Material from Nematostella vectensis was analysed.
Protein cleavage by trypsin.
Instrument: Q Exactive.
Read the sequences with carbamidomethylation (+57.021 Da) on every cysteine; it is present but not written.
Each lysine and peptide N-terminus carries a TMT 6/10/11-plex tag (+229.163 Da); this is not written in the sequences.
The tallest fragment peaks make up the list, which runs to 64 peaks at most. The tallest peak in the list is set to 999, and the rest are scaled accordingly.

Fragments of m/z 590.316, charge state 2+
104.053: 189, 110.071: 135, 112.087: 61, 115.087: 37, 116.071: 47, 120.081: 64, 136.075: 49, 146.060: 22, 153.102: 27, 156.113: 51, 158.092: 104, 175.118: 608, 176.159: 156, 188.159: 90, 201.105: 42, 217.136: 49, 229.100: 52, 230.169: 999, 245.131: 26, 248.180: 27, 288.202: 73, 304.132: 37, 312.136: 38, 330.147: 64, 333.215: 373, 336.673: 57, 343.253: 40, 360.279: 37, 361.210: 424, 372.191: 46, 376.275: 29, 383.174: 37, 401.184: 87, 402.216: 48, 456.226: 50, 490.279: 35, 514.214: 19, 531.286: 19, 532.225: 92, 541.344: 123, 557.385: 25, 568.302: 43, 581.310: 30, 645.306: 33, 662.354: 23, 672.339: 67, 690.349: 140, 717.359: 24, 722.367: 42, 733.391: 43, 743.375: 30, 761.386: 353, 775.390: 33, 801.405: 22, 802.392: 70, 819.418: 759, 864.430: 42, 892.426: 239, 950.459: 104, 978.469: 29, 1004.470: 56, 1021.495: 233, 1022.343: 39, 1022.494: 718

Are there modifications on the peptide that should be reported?
No modifications to list.

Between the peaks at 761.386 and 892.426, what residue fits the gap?
The step is 131.040; methionine (M) has residue mass 131.040 and matches it.

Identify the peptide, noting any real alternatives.
MPMTAMIR
Probability: 0.99

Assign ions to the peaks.
175.118 [y1], 288.202 [y2], 490.279 [y4], 722.367 [y6], 819.418 [y7], 361.210 [b1], 690.349 [b4], 761.386 [b5], 892.426 [b6], 158.092 [y1-NH3], 402.216 [y3-NH3], 801.405 [y7-H2O], 802.392 [y7-NH3], 672.339 [b4-H2O], 743.375 [b5-H2O], 333.215 [a1], 662.354 [a4], 733.391 [a5], 864.430 [a6], 581.310 [parent-H2O²⁺], 201.105 [int. PM-CO], 217.136 [int. MI-CO], 229.100 [int. PM], 245.131 [int. MI], 304.132 [int. MTA], 312.136 [int. PMT-H2O], 330.147 [int. PMT], 401.184 [int. PMTA], 532.225 [int. PMTAM], 645.306 [int. PMTAMI], 104.053 [imm M], 112.087 [imm R-NH3], 230.169 [whole tag]

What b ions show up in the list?
b1, b4, b5 and b6.

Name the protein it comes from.
RNA-binding protein RO60 (NEMVEDRAFT_v1g199545, A7RN19), residues 274 to 281.

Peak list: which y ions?
y1, y2, y4, y6 and y7.

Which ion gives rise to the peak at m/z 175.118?
The ion observed at m/z 175.118 is y1. It represents the last residue (R), charge 1+.